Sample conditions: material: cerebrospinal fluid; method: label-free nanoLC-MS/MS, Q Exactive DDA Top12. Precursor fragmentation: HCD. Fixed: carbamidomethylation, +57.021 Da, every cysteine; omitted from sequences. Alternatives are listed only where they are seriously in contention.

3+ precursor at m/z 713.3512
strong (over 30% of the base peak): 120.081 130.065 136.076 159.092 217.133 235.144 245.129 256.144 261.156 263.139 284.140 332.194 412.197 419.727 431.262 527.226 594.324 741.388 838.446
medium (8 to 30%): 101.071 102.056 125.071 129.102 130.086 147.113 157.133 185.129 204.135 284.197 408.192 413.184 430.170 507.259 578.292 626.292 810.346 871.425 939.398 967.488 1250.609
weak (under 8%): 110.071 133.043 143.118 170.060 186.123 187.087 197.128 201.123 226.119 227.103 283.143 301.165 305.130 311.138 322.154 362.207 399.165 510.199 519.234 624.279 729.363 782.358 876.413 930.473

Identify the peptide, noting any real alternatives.
YVVPWQDPWEPFYVAGGK
Confidence in the match: confident, 99%

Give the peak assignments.
immonium Q 101.071
immonium E 102.056
immonium F 120.081
y1-H2O 129.102
y1-NH3 130.086
immonium Y 136.076
y1 147.113
immonium W 159.092
y2-H2O 186.123
internal VP 197.128
y2 204.135
internal EP 227.103
a2 235.144
b2-H2O 245.129
internal PW-CO 256.144
y3 261.156
b2 263.139
internal FY-CO 283.143
internal PW 284.140
internal FY 311.138
y4 332.194
b3 362.207
internal DPW 399.165
internal PFY 408.192
internal PWQ 412.197
internal PWE 413.184
y8++ 419.727
internal WQD 430.170
y5 431.262
internal PFYV 507.259
internal PWQD 527.226
y6 594.324
internal PWQDP 624.279
y7 741.388
y8 838.446
y9 967.488
y11 1250.609

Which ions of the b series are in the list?
b2 and b3.